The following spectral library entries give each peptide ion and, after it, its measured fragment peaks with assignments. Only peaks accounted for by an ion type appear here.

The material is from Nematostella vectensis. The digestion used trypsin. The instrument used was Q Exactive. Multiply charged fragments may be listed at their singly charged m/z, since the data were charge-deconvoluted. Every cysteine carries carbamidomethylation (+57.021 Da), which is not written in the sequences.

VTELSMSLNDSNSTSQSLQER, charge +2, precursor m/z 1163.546
#1 m/z 175.119 intensiteit 26 [y1]
#2 m/z 183.113 intensiteit 15 [b2-H2O]
#3 m/z 201.123 intensiteit 14 [b2]
#4 m/z 231.098 intensiteit 11 [int. TE]
#5 m/z 304.162 intensiteit 26 [y2]
#6 m/z 312.155 intensiteit 49 [b3-H2O]
#7 m/z 330.165 intensiteit 27 [b3]
#8 m/z 344.181 intensiteit 12 [int. TEL]
#9 m/z 432.221 intensiteit 44 [y3]
#10 m/z 443.251 intensiteit 12 [b4]
#11 m/z 512.271 intensiteit 14 [b5-H2O]
#12 m/z 545.303 intensiteit 16 [y4]
#13 m/z 632.336 intensiteit 57 [y5]
#14 m/z 760.392 intensiteit 22 [y6]
#15 m/z 843.437 intensiteit 12 [b8-H2O]
#16 m/z 847.427 intensiteit 37 [y7]
#17 m/z 948.474 intensiteit 36 [y8]
#18 m/z 1035.501 intensiteit 37 [y9]
#19 m/z 1149.547 intensiteit 26 [y10]
#20 m/z 1236.575 intensiteit 68 [y11]
#21 m/z 1351.606 intensiteit 33 [y12]
#22 m/z 1448.622 intensiteit 16 [y13-NH3]
#23 m/z 1465.647 intensiteit 100 [y13]
#24 m/z 1578.736 intensiteit 57 [y14]
#25 m/z 1665.776 intensiteit 54 [y15]
#26 m/z 1796.811 intensiteit 38 [y16]
#27 m/z 1883.816 intensiteit 49 [y17]
Reliability: secure

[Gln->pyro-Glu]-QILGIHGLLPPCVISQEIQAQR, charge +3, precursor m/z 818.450
#1 m/z 175.119 intensiteit 9 [y1]
#2 m/z 197.128 intensiteit 4 [a2]
#3 m/z 355.143 intensiteit 10 [int. PPC]
#4 m/z 374.214 intensiteit 12 [y3]
#5 m/z 454.210 intensiteit 8 [int. PPCV]
#6 m/z 502.273 intensiteit 16 [y4]
#7 m/z 567.295 intensiteit 4 [int. PPCVI]
#8 m/z 615.359 intensiteit 17 [y5]
#9 m/z 645.376 intensiteit 6 [b6]
#10 m/z 702.397 intensiteit 7 [b7]
#11 m/z 744.400 intensiteit 20 [y6]
#12 m/z 815.474 intensiteit 28 [b8]
#13 m/z 855.429 intensiteit 4 [y7-NH3]
#14 m/z 872.456 intensiteit 15 [y7]
#15 m/z 928.560 intensiteit 100 [b9]
#16 m/z 942.475 intensiteit 7 [y8-NH3]
#17 m/z 959.490 intensiteit 48 [y8]
#18 m/z 1025.615 intensiteit 5 [b10]
#19 m/z 1072.571 intensiteit 25 [y9]
#20 m/z 1171.634 intensiteit 5 [y10]
#21 m/z 1282.690 intensiteit 6 [b12]
#22 m/z 1381.775 intensiteit 9 [b13]
#23 m/z 1525.781 intensiteit 27 [y13]
Reliability: secure

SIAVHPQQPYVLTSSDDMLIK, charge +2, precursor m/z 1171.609
#1 m/z 201.123 intensiteit 10 [b2]
#2 m/z 260.196 intensiteit 17 [y2]
#3 m/z 272.160 intensiteit 23 [b3]
#4 m/z 354.177 intensiteit 9 [int. PQQ]
#5 m/z 371.229 intensiteit 11 [b4]
#6 m/z 373.280 intensiteit 9 [y3]
#7 m/z 480.292 intensiteit 34 [a5]
#8 m/z 490.277 intensiteit 6 [b5-H2O]
#9 m/z 504.322 intensiteit 16 [y4]
#10 m/z 508.288 intensiteit 65 [b5]
#11 m/z 619.349 intensiteit 11 [y5]
#12 m/z 821.402 intensiteit 6 [y7]
#13 m/z 861.457 intensiteit 31 [b8]
#14 m/z 908.441 intensiteit 14 [y8]
#15 m/z 986.490 intensiteit 13 [y17++]
#16 m/z 1009.487 intensiteit 13 [y9]
#17 m/z 1122.572 intensiteit 26 [y10]
#18 m/z 1220.636 intensiteit 41 [b11]
#19 m/z 1333.729 intensiteit 22 [b12]
#20 m/z 1434.783 intensiteit 11 [b13]
#21 m/z 1481.754 intensiteit 45 [y13]
#22 m/z 1592.790 intensiteit 8 [y14-NH3]
#23 m/z 1609.818 intensiteit 9 [y14]
#24 m/z 1723.864 intensiteit 7 [b16]
#25 m/z 1834.927 intensiteit 100 [y16]
#26 m/z 1838.896 intensiteit 28 [b17]
#27 m/z 1953.964 intensiteit 19 [y17-H2O]
#28 m/z 2083.029 intensiteit 12 [b19]
Reliability: secure